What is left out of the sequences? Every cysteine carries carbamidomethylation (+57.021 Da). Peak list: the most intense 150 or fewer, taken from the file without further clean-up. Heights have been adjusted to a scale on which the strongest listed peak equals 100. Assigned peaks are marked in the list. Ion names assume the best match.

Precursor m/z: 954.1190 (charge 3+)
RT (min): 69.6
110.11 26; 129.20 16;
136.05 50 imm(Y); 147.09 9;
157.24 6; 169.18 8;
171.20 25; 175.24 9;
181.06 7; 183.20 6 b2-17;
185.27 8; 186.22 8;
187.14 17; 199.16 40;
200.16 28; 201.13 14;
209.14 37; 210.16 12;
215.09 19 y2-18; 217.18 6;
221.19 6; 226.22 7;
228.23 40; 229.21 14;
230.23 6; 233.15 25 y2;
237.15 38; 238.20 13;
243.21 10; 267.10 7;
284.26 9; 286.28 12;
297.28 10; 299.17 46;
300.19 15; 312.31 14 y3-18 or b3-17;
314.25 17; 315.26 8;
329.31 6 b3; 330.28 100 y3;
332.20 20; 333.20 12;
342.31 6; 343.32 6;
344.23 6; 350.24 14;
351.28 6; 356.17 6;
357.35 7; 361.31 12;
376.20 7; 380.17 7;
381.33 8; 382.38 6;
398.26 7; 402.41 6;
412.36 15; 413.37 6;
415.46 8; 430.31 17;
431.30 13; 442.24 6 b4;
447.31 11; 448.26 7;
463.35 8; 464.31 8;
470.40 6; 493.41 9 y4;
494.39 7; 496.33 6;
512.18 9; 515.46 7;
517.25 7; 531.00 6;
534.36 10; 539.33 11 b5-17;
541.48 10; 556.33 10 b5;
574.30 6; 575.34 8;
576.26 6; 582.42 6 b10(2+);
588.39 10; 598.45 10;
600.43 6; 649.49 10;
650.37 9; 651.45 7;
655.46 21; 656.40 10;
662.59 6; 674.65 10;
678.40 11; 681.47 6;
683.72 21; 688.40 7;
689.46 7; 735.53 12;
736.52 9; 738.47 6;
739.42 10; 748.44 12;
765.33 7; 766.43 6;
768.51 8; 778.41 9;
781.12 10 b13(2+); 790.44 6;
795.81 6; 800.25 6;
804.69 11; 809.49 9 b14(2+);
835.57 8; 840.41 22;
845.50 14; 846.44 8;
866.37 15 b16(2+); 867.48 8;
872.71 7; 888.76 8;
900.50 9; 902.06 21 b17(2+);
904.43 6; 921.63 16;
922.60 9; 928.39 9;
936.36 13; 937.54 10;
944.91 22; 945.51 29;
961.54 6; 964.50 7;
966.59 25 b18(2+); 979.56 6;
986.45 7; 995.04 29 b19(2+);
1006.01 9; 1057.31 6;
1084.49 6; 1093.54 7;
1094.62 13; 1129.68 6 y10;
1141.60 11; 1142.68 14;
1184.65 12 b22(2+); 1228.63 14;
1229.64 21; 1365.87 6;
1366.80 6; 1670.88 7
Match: KAELNPQRPESFYGGGAEGYTDYPTL (confidence 90%)
Mods: none
Chemical formula: C128H186N32O43
Precursor error: +0.0 ppm
Share of listed intensity explained: 21%
Bond coverage: 13 of 25
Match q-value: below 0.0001

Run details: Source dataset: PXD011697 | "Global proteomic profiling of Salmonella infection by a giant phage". The sample is from Salmonella phage SPN3US. The sample: material: cells; medium: M9CA medium with glucose. Peptides were produced with trypsin as the protease. The mass spectrometer used for acquisition was Orbitrap Fusion Lumos. Fragment tolerance: 0.5 m/z.